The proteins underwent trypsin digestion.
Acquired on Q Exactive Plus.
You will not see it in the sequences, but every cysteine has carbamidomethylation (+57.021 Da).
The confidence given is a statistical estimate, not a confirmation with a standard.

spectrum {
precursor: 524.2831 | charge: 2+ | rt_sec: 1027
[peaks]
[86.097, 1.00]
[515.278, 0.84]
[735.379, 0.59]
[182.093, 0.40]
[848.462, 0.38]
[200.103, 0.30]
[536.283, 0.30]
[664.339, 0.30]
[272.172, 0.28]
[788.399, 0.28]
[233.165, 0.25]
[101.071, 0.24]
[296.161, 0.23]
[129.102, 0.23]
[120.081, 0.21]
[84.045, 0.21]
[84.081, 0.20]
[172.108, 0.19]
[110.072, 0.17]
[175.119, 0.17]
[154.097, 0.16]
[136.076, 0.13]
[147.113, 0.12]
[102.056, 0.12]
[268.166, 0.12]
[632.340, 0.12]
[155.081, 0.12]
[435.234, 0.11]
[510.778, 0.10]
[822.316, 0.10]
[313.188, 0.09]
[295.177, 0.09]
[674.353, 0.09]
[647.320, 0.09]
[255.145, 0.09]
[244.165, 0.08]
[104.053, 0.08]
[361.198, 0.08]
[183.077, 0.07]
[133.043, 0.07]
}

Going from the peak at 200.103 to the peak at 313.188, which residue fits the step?
The spacing comes out at 113.085. That corresponds to leucine or isoleucine (L/I), residue mass 113.084.

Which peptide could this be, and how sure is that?
QAIAQTYPR
Confidence in the match: secure, 99%

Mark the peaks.
84.045  immonium Q-NH3
86.097  immonium L/I
101.071  a1
136.076  immonium Y
172.108  a2
175.119  y1
182.093  b2-H2O
183.077  b2-NH3
200.103  b2
255.145  y2-NH3
272.172  y2
295.177  b3-H2O
296.161  b3-NH3
313.188  b3
435.234  y3
515.278  prec-H2O++
536.283  y4
647.320  y5-NH3
664.339  y5
735.379  y6
848.462  y7

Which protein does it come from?
Peptidase S1 domain-containing protein (NEZAVI_LOCUS10082, A0A9P0HFE9), residues 284 to 292.